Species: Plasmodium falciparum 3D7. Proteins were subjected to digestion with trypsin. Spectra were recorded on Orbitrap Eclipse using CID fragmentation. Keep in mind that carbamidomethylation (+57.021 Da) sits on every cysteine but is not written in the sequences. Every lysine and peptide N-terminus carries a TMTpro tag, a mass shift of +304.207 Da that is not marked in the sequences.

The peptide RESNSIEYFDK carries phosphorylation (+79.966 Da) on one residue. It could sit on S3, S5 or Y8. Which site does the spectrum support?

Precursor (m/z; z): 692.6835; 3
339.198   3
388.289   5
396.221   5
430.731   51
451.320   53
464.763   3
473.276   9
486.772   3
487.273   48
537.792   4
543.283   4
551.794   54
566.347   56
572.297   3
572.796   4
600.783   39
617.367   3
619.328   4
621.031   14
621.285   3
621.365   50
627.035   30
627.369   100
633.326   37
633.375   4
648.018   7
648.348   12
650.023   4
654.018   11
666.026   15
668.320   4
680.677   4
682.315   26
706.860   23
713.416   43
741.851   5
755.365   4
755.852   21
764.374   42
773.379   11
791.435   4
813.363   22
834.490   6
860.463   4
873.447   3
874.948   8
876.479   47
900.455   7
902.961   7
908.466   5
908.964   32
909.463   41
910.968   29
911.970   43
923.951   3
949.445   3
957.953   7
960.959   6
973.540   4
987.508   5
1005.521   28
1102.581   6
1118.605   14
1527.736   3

The site that agrees with b3(2+) at 339.198, b4(2+) at 396.221 and b4 at 791.435 is S5 and not S3. Looking at b7(2+) at 600.783, y4 at 876.479 and y5 at 1005.521, the match is with S5, not with Y8. With the modification at S5, the peptide reads RESNS(ph)IEYFDK.

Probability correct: 0.99
Ion assignments:
- 339.198: b3(2+)
- 396.221: b4(2+)
- 430.731: b5-98(2+)
- 451.320: y1
- 487.273: b6-98(2+)
- 551.794: b7-98(2+)
- 566.347: y2
- 600.783: b7(2+)
- 633.326: b8-98(2+)
- 682.315: b8(2+)
- 706.860: b9-98(2+)
- 713.416: y3
- 755.852: b9(2+)
- 764.374: b10-98(2+)
- 791.435: b4
- 813.363: b10(2+)
- 860.463: b5-98
- 876.479: y4
- 973.540: b6-98
- 987.508: y5-18
- 1005.521: y5
- 1102.581: b7-98
- 1118.605: y6
- 1527.736: b10-98